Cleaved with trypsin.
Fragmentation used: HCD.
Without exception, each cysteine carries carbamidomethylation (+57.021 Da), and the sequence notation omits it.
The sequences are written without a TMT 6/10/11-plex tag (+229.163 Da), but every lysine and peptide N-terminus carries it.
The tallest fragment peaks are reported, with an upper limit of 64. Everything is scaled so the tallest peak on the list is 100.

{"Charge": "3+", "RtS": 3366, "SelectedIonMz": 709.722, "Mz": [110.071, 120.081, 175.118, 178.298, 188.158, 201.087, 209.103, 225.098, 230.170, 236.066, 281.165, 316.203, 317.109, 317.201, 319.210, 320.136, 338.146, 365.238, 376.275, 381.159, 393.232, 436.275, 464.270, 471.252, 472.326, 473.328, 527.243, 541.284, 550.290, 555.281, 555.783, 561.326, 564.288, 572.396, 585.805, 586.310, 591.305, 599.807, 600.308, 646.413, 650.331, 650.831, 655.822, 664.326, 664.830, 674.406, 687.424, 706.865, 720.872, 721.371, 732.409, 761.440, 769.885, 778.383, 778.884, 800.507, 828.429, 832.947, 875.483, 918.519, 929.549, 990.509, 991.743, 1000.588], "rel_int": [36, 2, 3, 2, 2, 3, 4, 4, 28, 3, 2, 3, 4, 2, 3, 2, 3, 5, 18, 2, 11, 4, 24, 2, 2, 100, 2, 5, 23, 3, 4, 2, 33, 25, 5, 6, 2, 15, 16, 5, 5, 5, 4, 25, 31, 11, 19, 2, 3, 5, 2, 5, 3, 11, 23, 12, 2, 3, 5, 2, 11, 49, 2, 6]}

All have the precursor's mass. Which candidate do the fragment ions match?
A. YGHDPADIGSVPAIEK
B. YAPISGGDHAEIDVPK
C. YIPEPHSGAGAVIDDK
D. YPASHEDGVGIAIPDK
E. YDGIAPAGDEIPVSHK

B = YAPISGGDHAEIDVPK. Matched b and y ion counts: 2 for A, 19 for B, 5 for C, 3 for D and 2 for E.

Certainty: 99%
Annotated peaks: {"110.071": "imm. H", "201.087": "internal-AE", "209.103": "internal-HA", "230.170": "cleaved tag", "317.109": "internal-SGGD", "320.136": "internal-HAE-H2O", "338.146": "internal-HAE", "365.238": "a1", "376.275": "y1", "393.232": "b1", "436.275": "a2", "464.270": "b2", "473.328": "y2", "527.243": "internal-PISGGD", "555.281": "b9-H2O²⁺", "555.783": "b9-H2O²⁺ iso1", "561.326": "b3", "564.288": "b9²⁺", "572.396": "y3", "599.807": "b10²⁺", "600.308": "b10²⁺ iso1", "646.413": "a4", "664.326": "b11²⁺", "664.830": "b11²⁺ iso1", "674.406": "b4", "687.424": "y4", "720.872": "b12²⁺", "721.371": "b12²⁺ iso1", "761.440": "b5", "778.383": "b13²⁺", "800.507": "y5", "875.483": "b7", "929.549": "y6", "990.509": "b8", "1000.588": "y7"}